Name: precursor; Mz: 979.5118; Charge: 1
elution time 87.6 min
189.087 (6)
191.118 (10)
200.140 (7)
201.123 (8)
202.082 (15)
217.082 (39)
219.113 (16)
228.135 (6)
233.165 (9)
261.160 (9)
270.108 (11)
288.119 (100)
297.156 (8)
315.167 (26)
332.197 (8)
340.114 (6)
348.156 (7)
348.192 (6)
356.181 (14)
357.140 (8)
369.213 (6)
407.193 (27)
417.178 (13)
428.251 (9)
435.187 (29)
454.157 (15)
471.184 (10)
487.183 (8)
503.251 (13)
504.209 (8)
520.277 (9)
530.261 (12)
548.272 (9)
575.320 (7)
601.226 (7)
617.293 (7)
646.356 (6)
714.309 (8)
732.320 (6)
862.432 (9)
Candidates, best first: {"SEAFLSNLV": "secure"}
Mods: none
Molecular formula: C44H70N10O15
Mass error: +2.4 ppm
Bonds covered: 5 of 8
From protein: 26S proteasome non-ATPase regulatory subunit 12 (PSMD12, O00232)
Protein positions: 389-397
Organism: Homo sapiens
Measured neutral mass: 978.505 Da
Residues whose order the peaks leave open: S1-E2, S6-L8
Fragment assignments:
- 288.119: b(3)
- 217.082: b(2)
- 435.187: b(4)
- 407.193: a(4)
- 315.167: internal LSN
- 219.113: internal AF
- 202.082: internal SN
- 417.178: b(4)-H2O
- 530.261: b(5)-H2O
- 191.118: internal AF-CO
- 520.277: a(5)
- 233.165: internal FL-CO
- 548.272: b(5)
- 261.160: internal FL
- 428.251: internal LSNL
- 862.432: b(8)
- 332.197: internal AFL
- 297.156: internal LSN-H2O
- 201.123: internal LS
- 348.156: internal EAF
- 617.293: b(6)-H2O
- 200.140: internal NL-CO
- 732.320: b(7)-NH3
- 348.192: internal FLS
- 189.087: a(2)
- 228.135: internal NL

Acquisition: The origin of the sample is Homo sapiens. Proteolytic digestion was not part of the sample preparation. Which instrument? Orbitrap Fusion.